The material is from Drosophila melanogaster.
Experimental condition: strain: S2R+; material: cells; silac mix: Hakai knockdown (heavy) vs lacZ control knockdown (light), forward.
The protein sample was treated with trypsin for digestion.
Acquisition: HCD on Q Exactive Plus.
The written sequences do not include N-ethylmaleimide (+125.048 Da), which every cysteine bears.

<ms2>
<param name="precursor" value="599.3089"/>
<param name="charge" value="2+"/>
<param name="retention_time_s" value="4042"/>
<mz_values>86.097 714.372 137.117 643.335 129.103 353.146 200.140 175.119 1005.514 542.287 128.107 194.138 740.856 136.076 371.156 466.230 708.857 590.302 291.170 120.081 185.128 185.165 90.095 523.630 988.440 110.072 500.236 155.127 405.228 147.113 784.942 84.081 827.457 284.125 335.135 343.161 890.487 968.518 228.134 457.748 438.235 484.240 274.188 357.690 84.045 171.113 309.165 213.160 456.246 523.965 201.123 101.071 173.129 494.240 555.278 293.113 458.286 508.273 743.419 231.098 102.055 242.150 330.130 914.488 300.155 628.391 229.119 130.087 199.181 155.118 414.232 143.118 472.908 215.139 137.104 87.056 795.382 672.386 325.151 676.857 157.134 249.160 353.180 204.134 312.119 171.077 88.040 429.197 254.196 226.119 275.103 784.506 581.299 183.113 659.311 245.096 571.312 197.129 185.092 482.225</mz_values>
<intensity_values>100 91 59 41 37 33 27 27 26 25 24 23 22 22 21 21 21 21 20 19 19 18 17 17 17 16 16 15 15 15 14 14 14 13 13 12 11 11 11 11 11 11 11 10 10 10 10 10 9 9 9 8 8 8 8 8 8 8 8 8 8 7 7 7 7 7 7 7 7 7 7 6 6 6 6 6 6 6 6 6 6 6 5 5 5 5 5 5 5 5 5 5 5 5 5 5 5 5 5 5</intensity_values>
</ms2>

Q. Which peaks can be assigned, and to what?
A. y1 +R at 175.119 | y2 +V at 274.188 | y3 +M at 405.228 | y4 +H at 542.287 | y5 +T at 643.335 | y6 +A at 714.372 | y6++ at 357.690 | y7 +I at 827.457 | y7++ at 414.232 | y8 +S at 914.488 | y8++ at 457.748 | y9++ +T at 508.273 | b3 +(-17.03)-QAT at 284.125 | b4 +S at 371.156 | b5 +I at 484.240 | b6 +A at 555.278 | b4-H2O at 353.146 | b5-H2O at 466.230 | a1 at 84.045 | a4 at 343.161 | a5 at 456.246 | parent-H2O++ at 590.302 | imm(L/I) at 86.097 | imm(Q) at 101.071 | imm(H) at 110.072

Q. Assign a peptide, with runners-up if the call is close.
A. (-17.03)-QATSIATHMVR [almost certain]

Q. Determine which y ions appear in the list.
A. y1, y2, y3, y4, y5, y6, y7, y8 and y9.